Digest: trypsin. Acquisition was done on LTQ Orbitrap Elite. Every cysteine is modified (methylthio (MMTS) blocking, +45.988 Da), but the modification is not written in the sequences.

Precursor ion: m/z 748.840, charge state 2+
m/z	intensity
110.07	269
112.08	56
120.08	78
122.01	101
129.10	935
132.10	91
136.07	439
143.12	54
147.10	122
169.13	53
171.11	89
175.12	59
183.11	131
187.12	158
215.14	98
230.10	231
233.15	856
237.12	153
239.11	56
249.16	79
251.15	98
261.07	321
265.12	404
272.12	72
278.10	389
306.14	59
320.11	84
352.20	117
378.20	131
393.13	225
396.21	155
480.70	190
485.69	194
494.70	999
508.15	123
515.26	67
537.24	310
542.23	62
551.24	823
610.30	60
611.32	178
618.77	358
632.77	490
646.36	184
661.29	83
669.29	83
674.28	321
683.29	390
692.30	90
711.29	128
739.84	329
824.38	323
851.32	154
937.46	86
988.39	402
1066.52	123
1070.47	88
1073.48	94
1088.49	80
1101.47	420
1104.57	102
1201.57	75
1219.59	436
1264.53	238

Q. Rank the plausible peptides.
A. CKDDELTHLYTL
Probability correct: 0.99

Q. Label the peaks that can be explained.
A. imm. H (110.07), a_1 (122.01), y_1 (132.10), imm. Y (136.07), y_2-H2O (215.14), int. YT-CO (237.12), int. TH (239.11), int. HL (251.15), b_2-NH3 (261.07), int. YT (265.12), b_2 (278.10), int. LTH (352.20), y_3-H2O (378.20), b_3 (393.13), y_3 (396.21), b_8-H2O++ (485.69), b_8++ (494.70), b_4 (508.15), int. THLY (515.26), b_9-H2O++ (542.23), b_9++ (551.24), y_10++ (610.30), b_10++ (632.77), y_5 (646.36), b_11++ (683.29), precursor-H2O++ (739.84), b_7 (851.32), b_8 (988.39), a_9 (1073.48), b_9 (1101.47), y_10-H2O (1201.57), y_10 (1219.59), b_10 (1264.53)

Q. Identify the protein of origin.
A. Calreticulin (crt, Q0VJ74), residues 159 to 170.

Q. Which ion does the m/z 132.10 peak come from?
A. m/z 132.10 is y_1: the last residue (L), charge 1+.

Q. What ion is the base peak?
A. m/z 494.70 represents b_8++, namely the first 8 residues (CKDDELTH), charge 2+.